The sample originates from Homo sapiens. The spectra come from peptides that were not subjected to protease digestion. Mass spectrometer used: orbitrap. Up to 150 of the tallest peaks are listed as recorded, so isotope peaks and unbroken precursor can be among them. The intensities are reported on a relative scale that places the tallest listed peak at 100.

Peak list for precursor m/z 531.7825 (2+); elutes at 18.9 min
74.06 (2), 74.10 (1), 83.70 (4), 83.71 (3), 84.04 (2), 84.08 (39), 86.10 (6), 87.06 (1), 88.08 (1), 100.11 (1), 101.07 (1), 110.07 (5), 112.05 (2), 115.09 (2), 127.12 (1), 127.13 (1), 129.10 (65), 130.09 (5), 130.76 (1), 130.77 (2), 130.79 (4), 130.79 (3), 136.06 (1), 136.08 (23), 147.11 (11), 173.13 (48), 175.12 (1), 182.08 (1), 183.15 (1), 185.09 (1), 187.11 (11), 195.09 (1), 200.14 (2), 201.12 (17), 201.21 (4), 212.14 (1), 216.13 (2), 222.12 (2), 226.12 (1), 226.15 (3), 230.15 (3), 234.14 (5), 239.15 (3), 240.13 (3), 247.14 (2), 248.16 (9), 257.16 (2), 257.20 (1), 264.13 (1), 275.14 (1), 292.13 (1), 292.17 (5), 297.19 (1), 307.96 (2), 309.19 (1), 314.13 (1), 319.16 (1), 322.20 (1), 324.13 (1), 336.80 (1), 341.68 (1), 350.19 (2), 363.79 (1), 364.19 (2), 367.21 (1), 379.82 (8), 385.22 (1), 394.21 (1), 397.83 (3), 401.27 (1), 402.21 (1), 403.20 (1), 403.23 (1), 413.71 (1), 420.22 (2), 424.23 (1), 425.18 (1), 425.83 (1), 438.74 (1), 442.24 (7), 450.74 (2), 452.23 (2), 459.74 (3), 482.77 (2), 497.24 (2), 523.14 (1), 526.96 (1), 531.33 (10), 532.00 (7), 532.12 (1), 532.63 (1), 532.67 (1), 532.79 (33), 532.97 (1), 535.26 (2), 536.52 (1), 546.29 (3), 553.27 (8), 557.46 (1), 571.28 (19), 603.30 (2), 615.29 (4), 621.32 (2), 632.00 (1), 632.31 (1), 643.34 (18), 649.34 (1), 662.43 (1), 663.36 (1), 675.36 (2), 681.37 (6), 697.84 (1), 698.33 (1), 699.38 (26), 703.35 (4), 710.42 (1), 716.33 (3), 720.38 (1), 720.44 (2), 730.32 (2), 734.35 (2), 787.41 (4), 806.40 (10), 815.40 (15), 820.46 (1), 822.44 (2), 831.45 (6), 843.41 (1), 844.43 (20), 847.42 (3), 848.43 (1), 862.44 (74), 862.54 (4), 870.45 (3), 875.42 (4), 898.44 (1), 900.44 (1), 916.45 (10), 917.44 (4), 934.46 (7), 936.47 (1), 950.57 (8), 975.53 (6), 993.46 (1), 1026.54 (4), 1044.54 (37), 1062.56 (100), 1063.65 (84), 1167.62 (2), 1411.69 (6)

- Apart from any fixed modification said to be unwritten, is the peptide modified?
  No, nothing to report.

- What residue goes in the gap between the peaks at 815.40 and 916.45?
  The two peaks differ by 101.05; this matches threonine (T), residue mass 101.05.

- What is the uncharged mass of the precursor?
  Taking the proton mass 1.00728 off the m/z and then multiplying by 2 gives 1061.550 Da.

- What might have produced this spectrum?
  SLYKEGHTK - confident

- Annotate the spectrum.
  74.06 [immonium T] | 84.04 [immonium E-H2O] | 84.08 [immonium K-NH3] | 86.10 [immonium L/I] | 110.07 [immonium H] | 129.10 [y1-H2O] | 130.09 [y1-NH3] | 136.08 [immonium Y] | 147.11 [y1] | 173.13 [a2] | 201.12 [b2] | 230.15 [y2-H2O] | 248.16 [y2] | 324.13 [int EGH] | 341.68 [y6-NH3++] | 350.19 [y6++] | 364.19 [b3] | 367.21 [y3-H2O] | 385.22 [y3] | 424.23 [y4-H2O] | 425.18 [int EGHT] | 442.24 [y4] | 452.23 [int KEGH] | 553.27 [y5-H2O] | 571.28 [y5] | 621.32 [b5] | 681.37 [y6-H2O] | 699.38 [y6] | 787.41 [a7] | 815.40 [b7] | 844.43 [y7-H2O] | 862.44 [y7] | 898.44 [b8-H2O] | 916.45 [b8] | 975.53 [y8] | 1062.56 [prec]

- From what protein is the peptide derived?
  Chromodomain-helicase-DNA-binding protein 3 (CHD3, Q12873), residues 777 to 785.